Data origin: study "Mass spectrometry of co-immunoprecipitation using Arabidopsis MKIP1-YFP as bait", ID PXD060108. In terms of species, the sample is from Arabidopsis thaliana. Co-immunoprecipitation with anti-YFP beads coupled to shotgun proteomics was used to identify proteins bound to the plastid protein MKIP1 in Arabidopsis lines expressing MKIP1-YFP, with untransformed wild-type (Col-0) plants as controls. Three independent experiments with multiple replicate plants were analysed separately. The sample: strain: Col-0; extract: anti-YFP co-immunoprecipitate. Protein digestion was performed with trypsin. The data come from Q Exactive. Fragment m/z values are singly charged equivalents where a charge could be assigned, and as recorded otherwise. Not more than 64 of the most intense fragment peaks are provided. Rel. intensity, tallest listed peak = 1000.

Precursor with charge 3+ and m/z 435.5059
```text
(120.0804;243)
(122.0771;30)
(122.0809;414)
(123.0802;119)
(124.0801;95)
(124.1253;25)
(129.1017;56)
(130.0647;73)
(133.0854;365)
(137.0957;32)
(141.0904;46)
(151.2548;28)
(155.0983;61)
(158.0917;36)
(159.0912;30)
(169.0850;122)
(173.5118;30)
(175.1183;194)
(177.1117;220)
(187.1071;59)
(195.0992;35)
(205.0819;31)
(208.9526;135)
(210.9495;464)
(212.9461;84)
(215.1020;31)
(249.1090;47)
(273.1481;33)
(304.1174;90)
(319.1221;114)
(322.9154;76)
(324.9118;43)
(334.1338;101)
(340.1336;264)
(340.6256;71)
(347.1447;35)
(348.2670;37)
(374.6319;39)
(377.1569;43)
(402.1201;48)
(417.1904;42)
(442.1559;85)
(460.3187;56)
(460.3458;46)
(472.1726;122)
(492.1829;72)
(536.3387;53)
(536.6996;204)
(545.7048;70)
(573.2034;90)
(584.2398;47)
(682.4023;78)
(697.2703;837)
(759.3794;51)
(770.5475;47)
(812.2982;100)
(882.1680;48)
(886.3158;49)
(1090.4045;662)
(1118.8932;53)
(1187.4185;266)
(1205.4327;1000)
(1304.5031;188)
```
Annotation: 175.1183 y1, 812.2982 y7, 472.1726 y8++, 1090.4045 y9, 545.7048 y9++, 1205.4327 y10, 215.1020 b2, 158.0917 y1-NH3, 536.6996 y9-H2O++, 1187.4185 y10-H2O, 187.1071 a2, 1304.5031 p, 120.0804 Imm-F, 159.0912 Imm-W
First choice: VDFMDWGPGSR with a calcium ion in place of two protons (+37.947 Da); the site is not settled, 90%
Neutral mass: 1303.496 Da